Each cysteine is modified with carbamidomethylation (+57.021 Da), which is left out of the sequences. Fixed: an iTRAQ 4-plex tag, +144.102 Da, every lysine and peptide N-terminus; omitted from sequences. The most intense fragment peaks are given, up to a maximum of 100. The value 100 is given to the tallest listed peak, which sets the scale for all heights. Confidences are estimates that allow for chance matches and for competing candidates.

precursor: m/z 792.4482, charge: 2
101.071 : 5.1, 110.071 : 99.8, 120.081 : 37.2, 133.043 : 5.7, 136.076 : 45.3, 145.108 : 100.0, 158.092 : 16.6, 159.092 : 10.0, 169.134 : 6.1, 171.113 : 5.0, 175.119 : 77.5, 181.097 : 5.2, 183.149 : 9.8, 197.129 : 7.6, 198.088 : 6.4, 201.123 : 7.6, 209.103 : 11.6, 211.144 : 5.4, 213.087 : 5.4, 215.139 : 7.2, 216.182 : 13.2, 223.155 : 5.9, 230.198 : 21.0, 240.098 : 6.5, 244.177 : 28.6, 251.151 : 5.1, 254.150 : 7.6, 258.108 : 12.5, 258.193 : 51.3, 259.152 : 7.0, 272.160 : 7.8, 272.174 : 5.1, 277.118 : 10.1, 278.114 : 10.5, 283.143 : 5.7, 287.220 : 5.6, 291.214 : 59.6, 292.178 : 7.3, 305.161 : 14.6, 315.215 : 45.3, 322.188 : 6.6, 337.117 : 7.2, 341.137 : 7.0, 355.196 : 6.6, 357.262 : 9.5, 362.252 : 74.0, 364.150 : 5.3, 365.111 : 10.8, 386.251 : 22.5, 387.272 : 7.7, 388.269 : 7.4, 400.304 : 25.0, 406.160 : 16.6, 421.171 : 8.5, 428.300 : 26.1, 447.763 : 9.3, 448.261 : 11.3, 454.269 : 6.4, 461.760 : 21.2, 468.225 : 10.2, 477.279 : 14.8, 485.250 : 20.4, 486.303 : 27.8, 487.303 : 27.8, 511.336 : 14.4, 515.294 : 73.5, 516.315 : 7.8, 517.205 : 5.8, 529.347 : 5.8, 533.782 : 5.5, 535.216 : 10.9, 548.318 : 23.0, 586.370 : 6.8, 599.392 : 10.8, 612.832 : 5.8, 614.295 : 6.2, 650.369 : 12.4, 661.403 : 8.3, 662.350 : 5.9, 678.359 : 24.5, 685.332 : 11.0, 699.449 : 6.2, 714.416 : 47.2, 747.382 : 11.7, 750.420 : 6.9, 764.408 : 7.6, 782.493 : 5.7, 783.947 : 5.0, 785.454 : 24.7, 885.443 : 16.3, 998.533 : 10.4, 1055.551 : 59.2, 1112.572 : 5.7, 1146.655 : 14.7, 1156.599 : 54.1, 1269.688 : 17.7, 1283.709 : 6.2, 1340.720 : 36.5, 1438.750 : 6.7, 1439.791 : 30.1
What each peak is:
145.11 tag ion
175.12 y1
1055.55 y9
1156.60 y10
136.08 immonium Y
315.22 b2
120.08 immonium F
1340.72 y12
244.18 b1
428.30 b3
400.30 a3
485.25 y3
1269.69 y11
158.09 y1-NH3
885.44 y7
305.16 y2-NH3
511.34 b4-H2O
216.18 a1
685.33 y5
998.53 y8
468.23 y3-NH3
272.16 int LTG
254.15 int LTG-H2O
586.37 b5
322.19 y2
699.45 b6
614.30 y4
662.35 y12-NH3++
529.35 b4
782.49 b7-H2O
287.22 a2
364.15 int AEY
Suggested sequence: VALTGLTVAEYFR (99%)
Formula: C71[13C]3H118N17[15N]O20
Calculated monoisotopic mass: 1582.8841 Da
Cleavages seen: 11 of 12
Protein match: ATP synthase F(1) complex catalytic subunit beta, mitochondrial (Atp5f1b, P56480)

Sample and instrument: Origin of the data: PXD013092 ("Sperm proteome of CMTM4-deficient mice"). Organism of origin: Mus musculus. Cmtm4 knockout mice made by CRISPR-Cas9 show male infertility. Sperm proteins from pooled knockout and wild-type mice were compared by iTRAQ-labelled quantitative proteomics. Sample details: material: sperm; itraq mix: Cmtm4 knockout and wild type. Protein digestion was performed with trypsin. Instrument of acquisition: Q Exactive.